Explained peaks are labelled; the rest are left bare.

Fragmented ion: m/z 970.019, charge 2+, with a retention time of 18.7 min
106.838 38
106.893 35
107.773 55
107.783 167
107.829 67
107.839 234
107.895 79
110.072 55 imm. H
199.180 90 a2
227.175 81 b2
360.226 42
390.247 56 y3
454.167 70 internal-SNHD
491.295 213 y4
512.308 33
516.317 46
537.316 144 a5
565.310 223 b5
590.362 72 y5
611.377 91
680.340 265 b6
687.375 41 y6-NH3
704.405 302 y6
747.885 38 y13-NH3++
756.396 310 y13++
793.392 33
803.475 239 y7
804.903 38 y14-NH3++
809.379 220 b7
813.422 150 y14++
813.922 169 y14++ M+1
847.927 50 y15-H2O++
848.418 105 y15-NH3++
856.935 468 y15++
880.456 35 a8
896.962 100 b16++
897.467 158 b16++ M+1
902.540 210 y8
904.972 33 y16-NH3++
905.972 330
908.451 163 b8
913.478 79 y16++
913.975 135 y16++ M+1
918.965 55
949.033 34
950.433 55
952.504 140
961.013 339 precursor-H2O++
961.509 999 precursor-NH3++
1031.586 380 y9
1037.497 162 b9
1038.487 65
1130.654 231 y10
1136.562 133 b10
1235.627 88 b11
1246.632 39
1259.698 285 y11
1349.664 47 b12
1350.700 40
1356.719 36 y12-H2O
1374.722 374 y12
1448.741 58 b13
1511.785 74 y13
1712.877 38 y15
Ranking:
* LLSNHDEVEVVNVTSRK [99%]
PTMs: none
Chemical formula: C82H139N25O29
Theoretical neutral mass: 1938.0171 Da
Intensity explained: 82%
Bond coverage: 15 of 16
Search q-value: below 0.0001
Source protein: N-acetyl-gamma-glutamyl-phosphate reductase (argC, Q6M102)
Protein's organism: Methanococcus maripaludis
Order taken from the database: S15-R16

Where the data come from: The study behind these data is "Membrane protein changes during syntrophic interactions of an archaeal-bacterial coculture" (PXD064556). The study's record names Nitratidesulfovibrio vulgaris str. Hildenborough and Methanococcus maripaludis S2. The sample: treatment: monoculture; material: whole cells; medium: CCMA medium, anaerobic, 37 °C; time: stationary phase. enzyme=trypsin. Note that the data were acquired on Orbitrap Exploris 480 with HCD fragmentation.